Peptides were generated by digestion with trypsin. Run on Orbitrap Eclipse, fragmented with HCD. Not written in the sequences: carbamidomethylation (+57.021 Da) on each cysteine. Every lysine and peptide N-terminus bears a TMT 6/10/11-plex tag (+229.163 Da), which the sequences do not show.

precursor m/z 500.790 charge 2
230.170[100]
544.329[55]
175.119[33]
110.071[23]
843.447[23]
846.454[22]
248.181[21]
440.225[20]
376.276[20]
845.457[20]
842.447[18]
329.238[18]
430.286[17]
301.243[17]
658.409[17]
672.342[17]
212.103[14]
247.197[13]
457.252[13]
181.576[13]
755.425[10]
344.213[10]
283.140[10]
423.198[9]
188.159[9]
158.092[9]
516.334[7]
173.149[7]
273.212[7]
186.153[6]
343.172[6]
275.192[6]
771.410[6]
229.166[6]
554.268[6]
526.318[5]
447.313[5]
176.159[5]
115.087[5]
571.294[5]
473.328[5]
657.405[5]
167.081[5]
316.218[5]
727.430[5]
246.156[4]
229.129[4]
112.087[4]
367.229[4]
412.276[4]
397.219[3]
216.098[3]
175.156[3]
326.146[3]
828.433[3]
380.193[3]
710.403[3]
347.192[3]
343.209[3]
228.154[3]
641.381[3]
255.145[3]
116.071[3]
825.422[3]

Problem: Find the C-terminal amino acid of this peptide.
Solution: Arginine, R.

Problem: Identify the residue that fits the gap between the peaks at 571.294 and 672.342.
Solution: The spacing of 101.048 matches threonine (T), whose residue mass is 101.048.

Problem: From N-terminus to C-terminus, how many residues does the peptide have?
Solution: 7 residues in total.

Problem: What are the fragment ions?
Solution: 112.087 imm R-17, 158.092 y1-17, 175.119 y1, 229.129 y4^2, 230.170 intact tag, 246.156 y2, 283.140 internal PNA, 301.243 a1, 326.146 internal NPN, 329.238 b1, 343.172 y3-17, 412.276 b2-18, 430.286 b2, 440.225 y4-17, 457.252 y4, 516.334 a3, 526.318 b3-18, 544.329 b3, 554.268 y5-17, 571.294 y5, 641.381 b4, 672.342 y6, 727.430 a5, 755.425 b5

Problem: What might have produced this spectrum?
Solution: VTNPNAR (prob. 99%)

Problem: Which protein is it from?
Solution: Large ribosomal subunit protein eL32 (Rpl32, P62911), residues 122 to 128.

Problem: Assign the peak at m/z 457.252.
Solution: m/z 457.252 corresponds to y4, i.e. the last 4 residues (PNAR), charge 1+.

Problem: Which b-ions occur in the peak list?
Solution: b1, b2, b3, b4 and b5.